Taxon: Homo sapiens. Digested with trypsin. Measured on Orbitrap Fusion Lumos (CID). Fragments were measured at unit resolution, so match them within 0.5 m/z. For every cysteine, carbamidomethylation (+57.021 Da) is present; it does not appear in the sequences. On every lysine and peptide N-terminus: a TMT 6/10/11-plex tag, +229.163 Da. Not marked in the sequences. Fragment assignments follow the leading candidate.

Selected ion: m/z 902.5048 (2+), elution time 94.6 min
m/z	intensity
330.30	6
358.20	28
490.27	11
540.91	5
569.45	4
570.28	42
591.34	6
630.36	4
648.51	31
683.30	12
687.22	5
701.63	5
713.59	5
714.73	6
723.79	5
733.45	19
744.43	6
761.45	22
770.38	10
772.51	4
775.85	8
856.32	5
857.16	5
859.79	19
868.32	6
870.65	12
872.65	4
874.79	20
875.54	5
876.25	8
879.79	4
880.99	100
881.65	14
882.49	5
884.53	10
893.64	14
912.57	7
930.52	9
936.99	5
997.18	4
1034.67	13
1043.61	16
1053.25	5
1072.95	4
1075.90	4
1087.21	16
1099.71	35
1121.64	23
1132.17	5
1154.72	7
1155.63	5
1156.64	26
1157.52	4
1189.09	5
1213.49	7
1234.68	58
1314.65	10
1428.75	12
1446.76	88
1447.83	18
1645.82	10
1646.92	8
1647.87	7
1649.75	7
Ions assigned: 330.30 a1; 358.20 b1; 490.27 y3; 570.28 b3; 591.34 y4; 630.36 y5-18; 648.51 y5; 683.30 b4; 723.79 y12^2+; 744.43 y6-17; 761.45 y6; 770.38 b5; 893.64 parent-18^2+; 912.57 b6-18; 930.52 b6; 1034.67 y8; 1043.61 b7; 1121.64 y9; 1156.64 b8; 1157.52 b8 iso1; 1213.49 b9; 1234.68 y10; 1314.65 b10; 1428.75 b12; 1446.76 y12; 1447.83 y12 iso1
Best match: QPDISCILGTGGK
How sure: 0.99
Runners-up: none
Calculated monoisotopic mass: 1802.9966 Da
Matched intensity: 54%
Protein's organism: Homo sapiens
Measured neutral mass: 1802.995 Da